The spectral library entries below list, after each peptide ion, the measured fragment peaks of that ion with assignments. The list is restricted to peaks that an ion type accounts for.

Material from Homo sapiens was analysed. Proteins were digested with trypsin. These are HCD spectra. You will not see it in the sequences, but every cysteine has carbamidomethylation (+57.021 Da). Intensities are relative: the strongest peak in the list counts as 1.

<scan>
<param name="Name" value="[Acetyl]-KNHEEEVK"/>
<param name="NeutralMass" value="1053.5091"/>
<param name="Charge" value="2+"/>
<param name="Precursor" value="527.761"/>
<MZ>84.045 84.082 87.056 102.056 110.072 129.103 130.087 143.118 147.113 228.171 246.182 267.109 268.130 285.156 357.215 375.224 404.204 405.190 422.215 504.268 525.192 551.256 615.301 633.313 663.276 680.300 770.369 791.335 792.320 809.343 884.408 908.415</MZ>
<abundance>0.063 0.926 0.059 0.137 1.000 0.958 0.604 0.077 0.947 0.080 0.526 0.083 0.111 0.147 0.057 0.025 0.054 0.068 0.122 0.072 0.104 0.148 0.026 0.130 0.049 0.159 0.177 0.025 0.128 0.417 0.077 0.096</abundance>
<assignment>"immonium E-H2O" "immonium K-NH3" "immonium N" "immonium E" "immonium H" "y1-H2O" "y1-NH3" "a1" "y1" "y2-H2O" "y2" "int(HE)" "b2-NH3" "b2" "y3-H2O" "y3" "b3-H2O" "b3-NH3" "b3" "y4" "int(HEEE)" "b4" "y5-H2O" "y5" "b5-NH3" "b5" "y6" "b6-H2O" "b6-NH3" "b6" "y7" "b7"</assignment>
</scan>
P(correct): 99%

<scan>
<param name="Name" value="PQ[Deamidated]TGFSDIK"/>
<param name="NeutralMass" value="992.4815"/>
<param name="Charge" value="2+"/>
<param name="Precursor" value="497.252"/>
<MZ>120.082 129.103 130.087 147.114 199.109 227.104 242.188 260.198 306.146 328.151 350.136 375.225 407.157 462.257 488.245 532.242 609.325 666.348 716.292 734.304 749.384 767.397 878.428 896.442</MZ>
<abundance>0.248 0.344 0.203 0.449 0.508 0.456 0.102 0.930 0.052 0.125 0.043 0.060 0.055 0.134 0.189 0.044 0.079 0.238 0.204 0.288 0.059 1.000 0.202 0.393</abundance>
<assignment>"immonium F" "y1-H2O" "y1-NH3" "y1" "a2" "b2" "y2-H2O" "y2" "int(TGF)" "b3" "int(FSD)" "y3" "int(GFSD)" "y4" "prec-H2O(2+)" "b5" "y5" "y6" "b7-H2O" "b7" "y7-H2O" "y7" "y8-H2O" "y8"</assignment>
</scan>
P(correct): 99%

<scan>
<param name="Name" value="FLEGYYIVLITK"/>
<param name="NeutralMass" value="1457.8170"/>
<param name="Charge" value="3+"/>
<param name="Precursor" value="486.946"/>
<MZ>120.081 129.102 130.087 136.076 147.113 159.077 185.165 187.072 213.160 215.139 230.150 233.165 248.161 261.160 300.156 326.245 350.134 361.244 384.157 390.202 427.290 447.220 474.329 573.395 582.291 610.288 686.480 745.358 773.346 849.543</MZ>
<abundance>0.253 0.164 0.039 1.000 0.195 0.042 0.190 0.044 0.305 0.094 0.140 0.211 0.665 0.131 0.071 0.143 0.107 0.372 0.080 0.081 0.070 0.039 0.594 0.992 0.176 0.137 0.372 0.120 0.175 0.072</abundance>
<assignment>"immonium F" "y1-H2O" "y1-NH3" "immonium Y" "y1" "int(EG-CO)" "int(IV-CO)" "int(EG)" "int(IV)" "int(IT)" "y2-H2O" "a2" "y2" "b2" "int(LEG)" "int(IVL)" "int(EGY)" "y3" "int(GYY)" "b3" "int(VLIT)" "b4" "y4" "y5" "a5" "b5" "y6" "a6" "b6" "y7"</assignment>
</scan>
P(correct): 99%

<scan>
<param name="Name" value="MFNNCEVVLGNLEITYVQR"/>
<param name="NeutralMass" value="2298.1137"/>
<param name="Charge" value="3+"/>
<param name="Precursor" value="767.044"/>
<MZ>172.071 175.119 200.139 215.139 228.134 237.123 243.133 251.121 265.117 279.116 285.155 286.151 303.178 385.216 398.239 402.246 414.196 503.191 565.308 666.356 667.233 779.440 796.274 877.332 878.314 890.472 895.342 908.482 977.382 994.412 1021.565 1107.493 1135.611 1175.607 1192.634 1278.550 1288.697 1305.716</MZ>
<abundance>0.062 0.130 0.055 0.083 0.048 0.088 0.073 0.142 0.054 0.052 0.155 0.095 0.115 0.056 0.036 0.170 0.039 0.041 0.373 0.849 0.074 0.951 0.122 0.038 0.159 0.094 0.239 1.000 0.137 0.241 0.196 0.049 0.130 0.147 0.370 0.046 0.059 0.132</abundance>
<assignment>"int(GN)" "y1" "int(NL-CO)" "int(IT)" "int(NL)" "int(TY-CO)" "int(LE)" "a2" "int(TY)" "b2" "int(LGN)" "y2-NH3" "y2" "y3-NH3" "int(LGNL)" "y3" "int(GNLE)" "int(NCEV)" "y4" "y5" "b5" "y6" "b6" "b7-H2O" "b7-NH3" "y7-H2O" "b7" "y7" "b8-NH3" "b8" "y8" "b9" "y9" "y10-NH3" "y10" "b11" "y11-NH3" "y11"</assignment>
</scan>
P(correct): 99%